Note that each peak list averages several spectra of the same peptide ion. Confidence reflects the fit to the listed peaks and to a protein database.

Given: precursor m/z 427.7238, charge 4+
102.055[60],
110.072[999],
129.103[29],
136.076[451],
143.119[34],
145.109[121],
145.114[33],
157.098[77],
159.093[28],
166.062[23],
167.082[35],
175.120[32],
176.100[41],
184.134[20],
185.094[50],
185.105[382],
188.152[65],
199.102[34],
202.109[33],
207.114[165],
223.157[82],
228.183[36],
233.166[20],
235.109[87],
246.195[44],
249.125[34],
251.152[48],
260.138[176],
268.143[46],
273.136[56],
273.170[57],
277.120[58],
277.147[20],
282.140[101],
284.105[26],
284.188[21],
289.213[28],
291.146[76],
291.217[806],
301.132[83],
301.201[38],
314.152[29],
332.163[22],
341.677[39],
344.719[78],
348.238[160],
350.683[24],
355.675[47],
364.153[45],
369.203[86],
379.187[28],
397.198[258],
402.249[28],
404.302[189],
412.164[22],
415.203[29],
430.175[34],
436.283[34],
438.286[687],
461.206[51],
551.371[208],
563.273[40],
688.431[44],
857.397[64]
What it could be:
1) [+144.1021]-DHPSFEYHIFK[+144.1021], 99%
Modified residues: an iTRAQ 4-plex tag on the N-terminus and an iTRAQ 4-plex tag on K11; Calculated mass: 1706.8660 Da; Bonds covered: 8 of 10; Order not shown by the fragments: P3-S4, F5-E6
Peaks accounted for:
110.072: imm. H
291.217: y1
438.286: y2
136.076: imm. Y
397.198: b2
551.371: y3
260.138: b1
207.114: internal-SF-CO
145.109: whole tag
282.140: b4-H2O^2
235.109: internal-SF
369.203: a2
301.132: internal-YH
223.157: internal-HI-CO
344.719: y4^2
157.098: internal-PS-CO
291.146: b4^2
857.397: b6
102.055: imm. E
277.120: internal-FE
273.136: internal-YH-CO
461.206: internal-PSFE
185.094: internal-PS
251.152: internal-HI
355.675: b5-H2O^2
364.153: internal-SFE
688.431: y4
563.273: b4-H2O
167.082: internal-PS-H2O
249.125: internal-FE-CO
430.175: internal-EYH
199.102: b2^2
314.152: internal-PSF-H2O
379.187: b2-H2O
412.164: internal-EYH-H2O
332.163: internal-PSF

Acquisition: The sample analysed here came from Plasmodium falciparum. Fragmentation mode: HCD.